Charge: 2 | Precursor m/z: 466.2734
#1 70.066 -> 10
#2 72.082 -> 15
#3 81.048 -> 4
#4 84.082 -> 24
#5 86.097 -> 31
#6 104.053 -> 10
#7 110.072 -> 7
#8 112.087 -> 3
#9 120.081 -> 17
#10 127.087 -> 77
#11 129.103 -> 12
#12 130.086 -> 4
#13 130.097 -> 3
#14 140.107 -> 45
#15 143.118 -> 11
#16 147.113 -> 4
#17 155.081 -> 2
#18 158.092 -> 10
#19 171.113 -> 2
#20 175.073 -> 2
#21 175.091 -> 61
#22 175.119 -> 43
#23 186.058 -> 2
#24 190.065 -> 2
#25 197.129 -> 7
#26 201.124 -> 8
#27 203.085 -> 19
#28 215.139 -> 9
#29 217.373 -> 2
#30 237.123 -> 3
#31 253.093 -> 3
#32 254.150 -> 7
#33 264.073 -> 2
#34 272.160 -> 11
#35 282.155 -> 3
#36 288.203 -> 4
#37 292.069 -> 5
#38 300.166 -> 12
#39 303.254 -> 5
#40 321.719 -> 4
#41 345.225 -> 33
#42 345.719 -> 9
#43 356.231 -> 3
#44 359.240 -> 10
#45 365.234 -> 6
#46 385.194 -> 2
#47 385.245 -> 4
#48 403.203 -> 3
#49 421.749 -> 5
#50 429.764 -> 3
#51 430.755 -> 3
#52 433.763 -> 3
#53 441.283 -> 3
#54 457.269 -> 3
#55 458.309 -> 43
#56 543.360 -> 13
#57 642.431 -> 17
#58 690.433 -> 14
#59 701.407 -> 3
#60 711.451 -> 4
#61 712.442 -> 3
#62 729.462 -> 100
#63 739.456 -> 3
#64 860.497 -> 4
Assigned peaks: 175.119 -> y(1), 288.203 -> y(2), 345.225 -> y(3), 458.309 -> y(4), 642.431 -> y(5), 321.719 -> y(5)^2, 729.462 -> y(6), 365.234 -> y(6)^2, 860.497 -> y(7), 430.755 -> y(7)^2, 203.085 -> b(2), 158.092 -> y(1)-17, 441.283 -> y(4)-17, 711.451 -> y(6)-18, 712.442 -> y(6)-17, 356.231 -> y(6)-18^2, 421.749 -> y(7)-18^2, 175.091 -> a(2), 457.269 -> prec-18^2, 143.118 -> internal LG-28, 171.113 -> internal LG, 254.150 -> internal SK[Propionyl]-18, 272.160 -> internal SK[Propionyl], 385.245 -> internal SK[Propionyl]L, 403.203 -> internal MSK[Propionyl], 86.097 -> immonium L/I, 104.053 -> immonium M, 112.087 -> immonium R-17
First choice: AMSK[Propionyl]LGLR
Probability correct: 90%
Intensity explained: 56%
Backbone bonds with an ion: 7 of 7
Precursor neutral mass: 930.532 Da
Order not shown by the fragments: none

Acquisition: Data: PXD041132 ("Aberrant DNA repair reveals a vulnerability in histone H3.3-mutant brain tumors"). Sampled organism(s): Homo sapiens. Conditions of this sample: strain: U2OS; material: cells (histone gel bands from total extract). Proteins were proteolysed with trypsin. Which instrument and fragmentation? Q Exactive HF and HCD.